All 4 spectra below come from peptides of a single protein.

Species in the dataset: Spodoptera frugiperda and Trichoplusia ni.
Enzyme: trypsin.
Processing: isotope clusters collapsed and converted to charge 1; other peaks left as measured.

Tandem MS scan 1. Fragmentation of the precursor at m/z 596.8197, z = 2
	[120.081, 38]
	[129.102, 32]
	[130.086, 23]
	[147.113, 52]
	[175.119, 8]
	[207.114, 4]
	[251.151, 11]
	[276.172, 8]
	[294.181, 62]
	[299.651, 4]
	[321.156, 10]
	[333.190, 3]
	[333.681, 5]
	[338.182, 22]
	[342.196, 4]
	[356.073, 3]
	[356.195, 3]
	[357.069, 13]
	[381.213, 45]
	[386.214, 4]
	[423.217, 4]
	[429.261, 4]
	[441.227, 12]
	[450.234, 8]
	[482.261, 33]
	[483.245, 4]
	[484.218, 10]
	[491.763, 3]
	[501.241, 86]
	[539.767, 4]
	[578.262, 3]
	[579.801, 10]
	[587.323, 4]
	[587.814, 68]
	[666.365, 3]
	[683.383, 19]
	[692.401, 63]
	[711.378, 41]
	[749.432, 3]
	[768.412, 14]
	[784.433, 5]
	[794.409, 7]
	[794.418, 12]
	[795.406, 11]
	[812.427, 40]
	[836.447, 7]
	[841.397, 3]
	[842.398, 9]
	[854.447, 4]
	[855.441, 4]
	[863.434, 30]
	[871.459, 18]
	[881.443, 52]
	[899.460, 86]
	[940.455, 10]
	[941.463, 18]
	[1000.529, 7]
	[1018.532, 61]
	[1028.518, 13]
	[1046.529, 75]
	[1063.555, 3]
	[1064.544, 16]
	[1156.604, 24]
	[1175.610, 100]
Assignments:
* 147.113 = y1 +K
* 294.181 = y2 +F
* 381.213 = y3 +S
* 482.261 = y4 +T
* 692.401 = y6 +PI
* 386.214 = b3 +QTR
* 501.241 = b4 +D
* 299.651 = b5++ +P
* 711.378 = b6 +I
* 356.195 = b6++
* 812.427 = b7 +T
* 899.460 = b8 +S
* 450.234 = b8++
* 1046.529 = b9 +F
* 129.102 = y1-H2O
* 130.086 = y1-NH3
* 276.172 = y2-H2O
* 484.218 = b4-NH3
* 794.418 = b7-H2O
* 795.406 = b7-NH3
* 881.443 = b8-H2O
* 441.227 = b8-H2O++
* 1028.518 = b9-H2O
* 683.383 = a6
* 784.433 = a7
* 871.459 = a8
* 1018.532 = a9
* 587.814 = prec-H2O++
* 120.081 = immonium F
Top hit: QTRDPITSFK
Match confidence: 99%
Other possibilities: none

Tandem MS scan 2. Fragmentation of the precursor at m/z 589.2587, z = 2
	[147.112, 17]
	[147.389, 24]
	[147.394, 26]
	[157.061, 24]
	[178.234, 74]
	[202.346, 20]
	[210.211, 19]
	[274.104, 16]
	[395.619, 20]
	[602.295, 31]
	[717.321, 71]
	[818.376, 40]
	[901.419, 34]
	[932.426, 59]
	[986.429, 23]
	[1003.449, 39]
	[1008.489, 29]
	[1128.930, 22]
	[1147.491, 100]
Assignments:
* 602.295 = y4
* 717.321 = y5 +D
* 818.376 = y6 +T
* 1003.449 = y8 +AN
* 986.429 = y8-NH3
* 157.061 = b2-H2O
Top hit: SSANTDYYTR
Match confidence: 99%
Other possibilities: none

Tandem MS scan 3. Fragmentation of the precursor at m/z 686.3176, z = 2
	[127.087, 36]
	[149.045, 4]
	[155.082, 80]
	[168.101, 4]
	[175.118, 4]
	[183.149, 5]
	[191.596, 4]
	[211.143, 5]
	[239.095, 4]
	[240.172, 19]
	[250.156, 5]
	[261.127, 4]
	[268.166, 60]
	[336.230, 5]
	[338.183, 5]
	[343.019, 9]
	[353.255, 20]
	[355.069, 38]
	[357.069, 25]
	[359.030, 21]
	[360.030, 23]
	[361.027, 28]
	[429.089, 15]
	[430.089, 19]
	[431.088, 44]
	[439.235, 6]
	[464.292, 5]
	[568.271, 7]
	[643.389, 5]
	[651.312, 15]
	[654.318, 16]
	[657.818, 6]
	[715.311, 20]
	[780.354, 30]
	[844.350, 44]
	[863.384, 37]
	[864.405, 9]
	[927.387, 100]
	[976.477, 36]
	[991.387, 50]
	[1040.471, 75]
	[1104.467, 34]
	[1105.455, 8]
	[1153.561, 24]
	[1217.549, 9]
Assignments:
* 175.118 = y1 +R
* 338.183 = y2 +Y
* 439.235 = y3 +T
* 568.271 = y4 +E
* 715.311 = y5 +M(ox)
* 844.350 = y6 +E
* 991.387 = y7 +M(ox)
* 1104.467 = y8 +L
* 1217.549 = y9 +L
* 657.818 = y10++ +P
* 155.082 = b2 +GP
* 268.166 = b3 +L
* 651.312 = y5-CH4SO
* 780.354 = y6-CH4SO
* 927.387 = y7-CH4SO
* 1040.471 = y8-CH4SO
* 1153.561 = y9-CH4SO
* 250.156 = b3-H2O
* 127.087 = a2
* 240.172 = a3
* 654.318 = prec-CH4SO++
Top hit: GPLLM(ox)EM(ox)ETYR
Match confidence: 99%
Other possibilities: none

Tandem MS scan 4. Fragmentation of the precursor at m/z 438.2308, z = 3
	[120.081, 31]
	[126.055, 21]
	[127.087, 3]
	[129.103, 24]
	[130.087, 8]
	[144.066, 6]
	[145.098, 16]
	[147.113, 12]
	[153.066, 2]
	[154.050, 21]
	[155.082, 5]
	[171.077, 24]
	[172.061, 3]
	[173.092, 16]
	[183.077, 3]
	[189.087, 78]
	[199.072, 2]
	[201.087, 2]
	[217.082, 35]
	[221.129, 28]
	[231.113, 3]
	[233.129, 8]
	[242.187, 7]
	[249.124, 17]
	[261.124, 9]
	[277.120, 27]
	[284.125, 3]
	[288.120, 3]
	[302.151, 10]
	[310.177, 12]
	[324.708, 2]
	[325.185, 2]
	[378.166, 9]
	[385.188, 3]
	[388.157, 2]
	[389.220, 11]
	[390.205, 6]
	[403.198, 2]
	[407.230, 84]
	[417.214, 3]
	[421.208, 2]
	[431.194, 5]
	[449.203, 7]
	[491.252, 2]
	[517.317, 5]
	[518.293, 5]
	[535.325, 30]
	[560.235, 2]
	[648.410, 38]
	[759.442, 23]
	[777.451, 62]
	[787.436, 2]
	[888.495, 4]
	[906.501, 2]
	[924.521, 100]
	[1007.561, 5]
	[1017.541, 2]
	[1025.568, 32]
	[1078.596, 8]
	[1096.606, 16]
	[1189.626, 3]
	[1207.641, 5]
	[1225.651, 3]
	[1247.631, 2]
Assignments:
* 147.113 = y1 +K
* 310.177 = y2 +Y
* 407.230 = y3 +P
* 535.325 = y4 +K
* 648.410 = y5 +I
* 324.708 = y5++
* 777.451 = y6 +E
* 924.521 = y7 +F
* 1025.568 = y8 +T
* 1096.606 = y9 +A
* 1225.651 = y10 +E
* 217.082 = b2 +SE
* 288.120 = b3 +A
* 129.103 = y1-H2O
* 130.087 = y1-NH3
* 389.220 = y3-H2O
* 390.205 = y3-NH3
* 517.317 = y4-H2O
* 518.293 = y4-NH3
* 759.442 = y6-H2O
* 1007.561 = y8-H2O
* 1078.596 = y9-H2O
* 1207.641 = y10-H2O
* 199.072 = b2-H2O
* 189.087 = a2
* 145.098 = int. AT-CO
* 155.082 = int. AT-H2O
* 173.092 = int. AT
* 183.077 = int. EA-H2O
* 201.087 = int. EA
* 221.129 = int. TF-CO
* 231.113 = int. TF-H2O
* 233.129 = int. PY-CO
* 242.187 = int. IK
* 249.124 = int. TF
* 261.124 = int. PY
* 277.120 = int. FE
* 378.166 = int. TFE
* 449.203 = int. EATF
* 491.252 = int. TFEI
* 120.081 = immonium F
Top hit: SEATFEIKPYK
Match confidence: 99%
Other possibilities: none

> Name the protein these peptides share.
Pyruvate dehydrogenase E1 component subunit alpha (LOC113499844, A0A7E5W6S4, Trichoplusia ni).

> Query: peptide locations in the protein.
SEATFEIKPYK (36-46), SSANTDYYTR (240-249), GPLLMEMETYR (282-292), QTRDPITSFK (316-325).

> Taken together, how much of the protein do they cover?
42 of 401 residues (10%).